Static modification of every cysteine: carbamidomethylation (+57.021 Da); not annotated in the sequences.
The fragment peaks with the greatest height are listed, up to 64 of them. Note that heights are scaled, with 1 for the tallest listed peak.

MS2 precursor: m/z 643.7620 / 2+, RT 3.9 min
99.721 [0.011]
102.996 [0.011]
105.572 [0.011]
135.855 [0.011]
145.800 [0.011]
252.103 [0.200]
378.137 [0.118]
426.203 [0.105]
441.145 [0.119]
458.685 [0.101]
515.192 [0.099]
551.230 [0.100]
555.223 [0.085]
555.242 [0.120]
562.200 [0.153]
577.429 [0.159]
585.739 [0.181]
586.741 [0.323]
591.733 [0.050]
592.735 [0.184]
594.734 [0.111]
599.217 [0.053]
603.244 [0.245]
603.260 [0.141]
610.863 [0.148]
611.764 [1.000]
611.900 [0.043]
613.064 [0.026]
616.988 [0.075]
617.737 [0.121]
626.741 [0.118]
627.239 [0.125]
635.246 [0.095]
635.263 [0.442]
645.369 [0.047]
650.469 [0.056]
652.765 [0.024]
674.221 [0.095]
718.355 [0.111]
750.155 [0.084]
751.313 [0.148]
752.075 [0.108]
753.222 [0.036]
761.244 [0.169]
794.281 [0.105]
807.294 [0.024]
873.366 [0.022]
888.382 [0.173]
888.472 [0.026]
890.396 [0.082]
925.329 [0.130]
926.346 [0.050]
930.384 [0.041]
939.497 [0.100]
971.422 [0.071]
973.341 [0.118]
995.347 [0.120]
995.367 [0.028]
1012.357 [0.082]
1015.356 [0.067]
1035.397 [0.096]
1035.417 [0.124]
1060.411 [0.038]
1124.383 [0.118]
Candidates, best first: {"NHM[+15.9949]HEEMSQK": 0.99}
Modified residues: oxidation on M3
Monoisotopic mass: 1285.5180 Da
Error: -6.6 ppm
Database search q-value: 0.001
Protein's organism: Homo sapiens
Precursor neutral mass: 1285.509 Da
Residues whose order the peaks leave open: H4-E6, Q9-K10
Annotated peaks:
b_9-NH3++	562.200
y_9++	586.741
precursor-CH4SO++	611.764
precursor-NH3++	635.246
b_6	794.281
y_7	888.382
b_7	925.329
y_8-CH4SO	971.422
b_8	1012.357
y_8	1035.417

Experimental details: The sample was sourced from Homo sapiens. Conditions of this sample: material: esophagogastric junction tissue. Digestion was done with trypsin. Spectrometer: autoflex.